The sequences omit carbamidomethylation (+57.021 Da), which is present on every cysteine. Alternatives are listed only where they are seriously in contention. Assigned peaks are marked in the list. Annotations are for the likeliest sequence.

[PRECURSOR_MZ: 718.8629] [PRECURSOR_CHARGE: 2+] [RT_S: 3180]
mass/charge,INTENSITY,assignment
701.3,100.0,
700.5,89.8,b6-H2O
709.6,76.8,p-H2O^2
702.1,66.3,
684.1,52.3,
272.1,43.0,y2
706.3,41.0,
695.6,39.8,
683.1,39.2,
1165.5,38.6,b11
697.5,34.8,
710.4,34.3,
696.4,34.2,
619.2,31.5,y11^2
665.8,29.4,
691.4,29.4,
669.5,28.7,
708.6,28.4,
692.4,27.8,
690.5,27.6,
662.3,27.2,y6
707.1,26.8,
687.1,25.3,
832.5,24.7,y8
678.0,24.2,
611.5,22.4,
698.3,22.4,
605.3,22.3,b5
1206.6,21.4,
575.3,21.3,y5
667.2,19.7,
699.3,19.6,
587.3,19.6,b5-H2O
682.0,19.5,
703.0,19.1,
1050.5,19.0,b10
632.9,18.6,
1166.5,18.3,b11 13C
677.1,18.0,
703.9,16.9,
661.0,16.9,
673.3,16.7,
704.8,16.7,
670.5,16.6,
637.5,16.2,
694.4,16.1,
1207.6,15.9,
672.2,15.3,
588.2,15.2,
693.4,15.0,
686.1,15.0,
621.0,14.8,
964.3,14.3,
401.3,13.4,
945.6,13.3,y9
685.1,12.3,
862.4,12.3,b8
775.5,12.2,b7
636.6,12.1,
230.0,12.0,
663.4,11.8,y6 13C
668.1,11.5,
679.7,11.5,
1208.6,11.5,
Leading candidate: TVQYLIGSGMDPR
Certainty: confident
Precursor mass error: -1.2 ppm
Cleavages seen: 7 of 12
Order not shown by the fragments: T1-V2, Q3-Y4, I6-G7, G9-M10, P12-R13

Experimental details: Cleavage enzyme: trypsin. For these spectra the fragmentation method was CID. Fragment m/z values are accurate only to about 0.5.